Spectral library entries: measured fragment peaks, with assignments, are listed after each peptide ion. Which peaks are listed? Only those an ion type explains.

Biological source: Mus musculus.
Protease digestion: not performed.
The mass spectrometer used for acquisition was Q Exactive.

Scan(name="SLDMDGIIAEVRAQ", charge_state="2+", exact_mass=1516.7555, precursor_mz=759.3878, productMz=[101.07,102.06,143.12,171.11,173.13,185.13,201.12,219.08,229.12,247.07,298.14,316.15,362.10,473.28,544.21,602.32,673.36,786.45,899.52,956.55,1071.58,1317.63,1517.76], rel_int=[10,13,4,4,54,4,32,9,10,8,4,34,4,28,5,12,52,100,13,31,19,9,15], ann=["immonium Q","immonium E","int GI-CO","int GI","a2+","int IA","b2+","int DM-CO","int LD","int DM","b3-H2O+","b3+","int DMD","y4+","b5-H2O+","y5+","y6+","y7+","y8+","y9+","y10+","y12+","p+"])
P(correct): 0.99